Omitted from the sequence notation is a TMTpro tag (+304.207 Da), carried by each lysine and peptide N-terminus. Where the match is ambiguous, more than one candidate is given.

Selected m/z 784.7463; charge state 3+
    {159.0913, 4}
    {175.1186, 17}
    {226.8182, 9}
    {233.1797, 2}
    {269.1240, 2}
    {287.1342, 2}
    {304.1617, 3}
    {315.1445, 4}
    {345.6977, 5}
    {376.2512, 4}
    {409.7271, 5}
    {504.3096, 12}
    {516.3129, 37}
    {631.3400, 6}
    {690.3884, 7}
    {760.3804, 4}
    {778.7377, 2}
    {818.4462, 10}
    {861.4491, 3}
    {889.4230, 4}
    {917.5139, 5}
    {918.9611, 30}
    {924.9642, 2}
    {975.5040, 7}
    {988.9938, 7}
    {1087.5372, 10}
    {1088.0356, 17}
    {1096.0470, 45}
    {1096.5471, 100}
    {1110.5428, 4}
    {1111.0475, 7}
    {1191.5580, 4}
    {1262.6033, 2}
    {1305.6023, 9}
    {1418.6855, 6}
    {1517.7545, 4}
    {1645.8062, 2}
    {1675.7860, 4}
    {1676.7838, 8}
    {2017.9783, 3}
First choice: AGAWQVINYREEDLVER (very strong, 99%)
Modified residues: only the fixed ones
Explained intensity: 46%
Precursor neutral mass: 2351.217 Da
Residues the ladder does not order: G2-A3, I7-R10
Identified fragments: 516.3129 y4+; 918.9611 b13++; 175.1186 y1+; 504.3096 b3+; 818.4462 b5+; 1305.6023 y10-NH3+; 988.9938 y16++; 690.3884 b4+; 975.5040 b14++; 631.3400 y5+; 1418.6855 y11-NH3+; 917.5139 b6+; 889.4230 y7+; 760.3804 y6+; 1517.7545 y12-NH3+; 376.2512 b1+; 159.0913 imm W; 315.1445 internal WQ; 1191.5580 y9-NH3+; 861.4491 b12++; 304.1617 y2+; 287.1342 y2-NH3+; 1645.8062 y13-NH3+; 778.7377 prec-H2O+++; 924.9642 y14++

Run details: Protease: trypsin. Spectra from Orbitrap Fusion Lumos.